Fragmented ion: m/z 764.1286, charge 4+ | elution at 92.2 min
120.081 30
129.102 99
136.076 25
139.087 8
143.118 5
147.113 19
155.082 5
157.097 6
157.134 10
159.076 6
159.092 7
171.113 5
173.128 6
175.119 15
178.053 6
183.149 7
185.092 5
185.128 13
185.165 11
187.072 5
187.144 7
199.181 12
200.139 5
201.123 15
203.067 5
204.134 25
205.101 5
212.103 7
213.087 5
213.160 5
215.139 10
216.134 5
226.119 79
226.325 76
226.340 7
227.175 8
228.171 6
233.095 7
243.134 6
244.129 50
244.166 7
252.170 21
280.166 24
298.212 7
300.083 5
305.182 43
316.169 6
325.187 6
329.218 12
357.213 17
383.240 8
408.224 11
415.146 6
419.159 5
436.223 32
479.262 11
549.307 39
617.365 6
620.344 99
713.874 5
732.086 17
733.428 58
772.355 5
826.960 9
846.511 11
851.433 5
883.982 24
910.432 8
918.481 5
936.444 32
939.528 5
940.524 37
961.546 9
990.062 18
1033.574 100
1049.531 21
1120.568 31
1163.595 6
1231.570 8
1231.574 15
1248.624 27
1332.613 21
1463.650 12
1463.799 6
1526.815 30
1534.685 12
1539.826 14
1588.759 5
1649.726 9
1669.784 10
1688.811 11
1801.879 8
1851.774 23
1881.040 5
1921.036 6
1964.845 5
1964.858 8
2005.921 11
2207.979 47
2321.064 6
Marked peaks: {"129.102": "y1-H2O", "147.113": "y1", "204.134": "y2", "216.134": "a3", "226.119": "b3-H2O", "244.129": "b3", "298.212": "LLA internal", "305.182": "y3", "316.169": "ALM internal", "329.218": "a4", "357.213": "b4", "415.146": "PDSD internal", "419.159": "TMAD internal", "436.223": "y4", "549.307": "y5", "620.344": "y6", "733.428": "y7", "846.511": "y8", "910.432": "b17 2+", "961.546": "y9", "1163.595": "y11", "1688.811": "b16", "2005.921": "b19", "2207.979": "b21", "2321.064": "b22"}
First choice: GSVLPDSDKKADC[Carbamidomethyl]TITMADSDLLALMTGK
Probability correct: 99%
Calculated monoisotopic mass: 3052.4767 Da | Bonds covered: 15 of 28 | Residues the ladder does not order: G1-V3, P5-T16

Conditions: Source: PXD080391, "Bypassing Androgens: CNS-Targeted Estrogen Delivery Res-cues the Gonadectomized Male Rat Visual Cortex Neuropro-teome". Taxon: Rattus norvegicus. Sample conditions: strain: Brown Norway; material: visual cortex; treatment: orchiectomy. The digestion used trypsin. Instrument = Orbitrap Exploris 480.